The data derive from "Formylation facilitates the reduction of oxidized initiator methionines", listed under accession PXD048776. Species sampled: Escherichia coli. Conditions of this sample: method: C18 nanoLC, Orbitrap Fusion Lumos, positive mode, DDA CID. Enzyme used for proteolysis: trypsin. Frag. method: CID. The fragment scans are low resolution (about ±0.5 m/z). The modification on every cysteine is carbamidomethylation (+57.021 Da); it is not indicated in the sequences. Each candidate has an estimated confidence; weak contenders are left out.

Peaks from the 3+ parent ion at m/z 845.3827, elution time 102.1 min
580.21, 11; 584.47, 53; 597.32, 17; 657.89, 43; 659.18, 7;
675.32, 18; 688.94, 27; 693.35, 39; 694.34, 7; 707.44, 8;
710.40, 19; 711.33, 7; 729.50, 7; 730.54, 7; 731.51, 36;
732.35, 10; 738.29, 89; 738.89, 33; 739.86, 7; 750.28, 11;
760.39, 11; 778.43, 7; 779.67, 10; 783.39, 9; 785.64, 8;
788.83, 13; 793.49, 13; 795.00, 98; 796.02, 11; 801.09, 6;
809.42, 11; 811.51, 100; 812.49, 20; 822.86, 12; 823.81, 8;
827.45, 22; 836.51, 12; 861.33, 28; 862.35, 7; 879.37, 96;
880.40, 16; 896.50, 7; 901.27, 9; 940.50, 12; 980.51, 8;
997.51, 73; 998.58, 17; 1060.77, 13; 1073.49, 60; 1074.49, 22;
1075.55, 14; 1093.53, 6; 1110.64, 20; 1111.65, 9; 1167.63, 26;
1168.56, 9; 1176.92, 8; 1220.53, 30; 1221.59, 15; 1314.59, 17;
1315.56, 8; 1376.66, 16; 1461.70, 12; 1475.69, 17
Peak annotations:
597.32 y5
760.39 y6
1073.49 y9
1220.53 y10
738.29 b7
1167.63 b11
584.47 b11 2+
1314.59 b12
657.89 b12 2+
1461.70 b13
731.51 b13 2+
1176.92 b21 2+
580.21 y5-NH3
710.40 a7
1074.49 y9 isotope
1168.56 b11 isotope
1221.59 y10 isotope
1315.56 b12 isotope
Candidates: {"NPQVDIAEDNAFFPSEYSLSQY": "probable, 90%"}
PTMs: none | Calculated mass: 2533.1285 Da | Mass error: -0.9 ppm | Cleavages seen: 7 of 21 | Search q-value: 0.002 | Source protein: Protein/nucleic acid deglycase HchA (hchA, Q8XB78) | Residues: 8-29 | Measured neutral mass: 2533.126 Da | Order taken from the database: N1-A7, E8-A11, P14-E16, S18-Q21